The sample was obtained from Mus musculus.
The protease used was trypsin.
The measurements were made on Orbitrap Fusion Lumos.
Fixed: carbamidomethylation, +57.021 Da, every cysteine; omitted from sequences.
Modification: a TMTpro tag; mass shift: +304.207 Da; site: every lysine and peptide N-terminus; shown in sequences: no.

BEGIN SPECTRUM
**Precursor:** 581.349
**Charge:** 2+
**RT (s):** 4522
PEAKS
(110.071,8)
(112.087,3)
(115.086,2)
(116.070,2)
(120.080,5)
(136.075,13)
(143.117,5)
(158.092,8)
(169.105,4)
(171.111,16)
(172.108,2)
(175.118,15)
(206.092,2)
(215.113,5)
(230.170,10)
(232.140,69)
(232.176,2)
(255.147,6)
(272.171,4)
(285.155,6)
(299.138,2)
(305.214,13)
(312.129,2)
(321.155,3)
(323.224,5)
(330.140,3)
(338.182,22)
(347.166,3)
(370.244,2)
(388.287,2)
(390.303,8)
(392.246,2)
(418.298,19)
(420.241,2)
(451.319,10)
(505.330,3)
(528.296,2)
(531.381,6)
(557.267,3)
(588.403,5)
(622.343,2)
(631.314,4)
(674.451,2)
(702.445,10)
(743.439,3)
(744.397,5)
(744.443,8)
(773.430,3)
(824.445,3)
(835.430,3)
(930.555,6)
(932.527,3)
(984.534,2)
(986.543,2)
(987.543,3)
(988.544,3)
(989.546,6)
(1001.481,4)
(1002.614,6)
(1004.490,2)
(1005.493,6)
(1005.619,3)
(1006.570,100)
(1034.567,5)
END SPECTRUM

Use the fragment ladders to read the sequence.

The neutral mass calculated from the precursor m/z 581.349 and charge 2+ is 1160.683 Da.

Stepping through the y ions from the C-terminus, beginning from water plus a proton (19.018):
y1 175.118: +156.100 = R
y2 232.140: +57.022 = G
y3 347.166: +115.026 = D
y(n) 631.314: +284.148 = possibly Q + R (order not shown)
y(n) 744.397: +113.083 = L/I
MH+ - last y ion: 417.29 = L/I with the terminal +304.21

The b-ion series, read from the N-terminus, with a start of 1.007 (one proton):
b1 418.298: +417.291 = L/I with the terminal +304.21
b2 531.381: +113.083 = L/I
b3 588.403: +57.022 = G
b4 702.445: +114.042 = N
b6 930.555: +228.110 = possibly D + L/I, or E + V, or M + P (order not shown)
MH+ less water exceeds the last b ion by 213.13, corresponding to possibly G + R, or N + V (order not shown)

The complement of y 347.166 lies 113.09 from b 702.445: L/I

LLGNIDGR, calculated mass 1160.684 Da, is the peptide that was matched. Telling L from I takes more than these masses.

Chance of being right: 99%
Peak identities: 175.118: y1, 232.140: y2, 347.166: y3, 631.314: y6, 744.397: y7, 418.298: b1, 531.381: b2, 588.403: b3, 702.445: b4, 930.555: b6, 158.092: y1-NH3, 215.113: y2-NH3, 330.140: y3-NH3, 557.267: y5-NH3, 390.303: a1, 674.451: a4, 285.155: internal LGN, 112.087: Imm-R-NH3, 305.214: whole tag